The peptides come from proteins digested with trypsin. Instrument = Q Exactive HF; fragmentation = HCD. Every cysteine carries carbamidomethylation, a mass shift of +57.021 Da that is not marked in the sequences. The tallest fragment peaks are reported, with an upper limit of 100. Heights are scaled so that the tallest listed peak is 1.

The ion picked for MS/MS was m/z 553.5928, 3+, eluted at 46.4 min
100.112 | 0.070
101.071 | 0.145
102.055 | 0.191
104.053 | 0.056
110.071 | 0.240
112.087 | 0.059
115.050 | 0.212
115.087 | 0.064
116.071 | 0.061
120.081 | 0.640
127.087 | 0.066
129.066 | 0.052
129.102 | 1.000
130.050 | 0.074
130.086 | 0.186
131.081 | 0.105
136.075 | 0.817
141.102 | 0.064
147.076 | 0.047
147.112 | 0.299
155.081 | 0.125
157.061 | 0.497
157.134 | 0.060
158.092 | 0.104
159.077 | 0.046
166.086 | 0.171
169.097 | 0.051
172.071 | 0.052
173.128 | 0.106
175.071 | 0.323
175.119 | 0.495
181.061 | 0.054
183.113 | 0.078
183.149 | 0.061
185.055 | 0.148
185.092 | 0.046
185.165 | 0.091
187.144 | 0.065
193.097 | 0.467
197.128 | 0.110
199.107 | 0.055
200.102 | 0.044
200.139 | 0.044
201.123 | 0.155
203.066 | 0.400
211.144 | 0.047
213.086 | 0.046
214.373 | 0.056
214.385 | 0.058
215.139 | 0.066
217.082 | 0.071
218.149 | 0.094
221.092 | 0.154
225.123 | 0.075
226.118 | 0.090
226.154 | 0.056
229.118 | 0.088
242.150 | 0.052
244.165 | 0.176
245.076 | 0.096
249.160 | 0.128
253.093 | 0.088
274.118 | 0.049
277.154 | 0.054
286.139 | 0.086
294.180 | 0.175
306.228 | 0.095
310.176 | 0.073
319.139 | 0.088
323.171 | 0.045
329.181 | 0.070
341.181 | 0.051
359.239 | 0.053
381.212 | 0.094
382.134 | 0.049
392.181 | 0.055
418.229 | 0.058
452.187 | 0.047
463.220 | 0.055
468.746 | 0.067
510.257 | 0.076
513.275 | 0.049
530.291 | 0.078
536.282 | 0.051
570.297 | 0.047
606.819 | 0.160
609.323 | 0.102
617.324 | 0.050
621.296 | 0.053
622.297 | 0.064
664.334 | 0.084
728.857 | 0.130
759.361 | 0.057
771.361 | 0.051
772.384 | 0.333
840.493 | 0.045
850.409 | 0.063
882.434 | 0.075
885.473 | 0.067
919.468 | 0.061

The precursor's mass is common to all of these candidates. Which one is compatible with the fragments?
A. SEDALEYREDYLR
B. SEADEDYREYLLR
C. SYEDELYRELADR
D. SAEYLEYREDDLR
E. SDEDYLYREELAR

Answer E: SDEDYLYREELAR.

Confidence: almost certain
Fragment annotation: 102.055 = immonium E, 112.087 = immonium R-NH3, 136.075 = immonium Y, 158.092 = y1-NH3, 175.071 = a2, 175.119 = y1, 185.055 = b2-H2O, 203.066 = b2, 359.239 = y3, 392.181 = int DYL, 468.746 = y7^2+, 606.819 = y9^2+, 617.324 = y5, 664.334 = y10^2+, 728.857 = y11^2+, 919.468 = y7-NH3
Probably co-isolated: GYIYVEAYK/2 at m/z 553.28, with 147.112 = y1, 221.092 = b2, 310.176 = y2, 381.212 = y3, 510.257 = y4, 609.323 = y5, 772.384 = y6, 885.473 = y7